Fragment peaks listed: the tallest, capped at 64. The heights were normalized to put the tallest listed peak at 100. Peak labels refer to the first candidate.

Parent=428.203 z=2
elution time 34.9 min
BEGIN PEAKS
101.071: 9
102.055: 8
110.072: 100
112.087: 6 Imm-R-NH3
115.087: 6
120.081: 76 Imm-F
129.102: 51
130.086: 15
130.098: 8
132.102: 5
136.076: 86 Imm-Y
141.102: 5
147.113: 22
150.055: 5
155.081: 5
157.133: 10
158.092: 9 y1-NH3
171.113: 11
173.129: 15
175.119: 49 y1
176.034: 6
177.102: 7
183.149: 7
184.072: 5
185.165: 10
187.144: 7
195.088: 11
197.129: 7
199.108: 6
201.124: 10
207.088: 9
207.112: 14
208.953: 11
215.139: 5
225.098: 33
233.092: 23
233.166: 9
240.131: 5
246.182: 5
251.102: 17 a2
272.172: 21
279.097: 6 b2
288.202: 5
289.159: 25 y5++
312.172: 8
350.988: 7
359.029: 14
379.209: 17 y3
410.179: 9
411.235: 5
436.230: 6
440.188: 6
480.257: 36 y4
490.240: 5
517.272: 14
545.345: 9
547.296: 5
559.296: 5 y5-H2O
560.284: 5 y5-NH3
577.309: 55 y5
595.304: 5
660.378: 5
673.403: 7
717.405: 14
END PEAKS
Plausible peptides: {"YDPTGFR": "85%"}
Theoretical neutral mass: 854.3923 Da
Share of listed intensity explained: 39%
Bonds covered: 4 of 6
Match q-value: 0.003
Protein match: Protein krasavietz (kra, Q9VNE2)
Position in protein: 26-32
Protein's organism: Drosophila melanogaster
Neutral mass: 854.391 Da
Order taken from the database: Y1-D2, G5-F6

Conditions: Sample species: Drosophila melanogaster. Peptides were generated by digestion with trypsin. Spectra were recorded on Q Exactive using HCD fragmentation.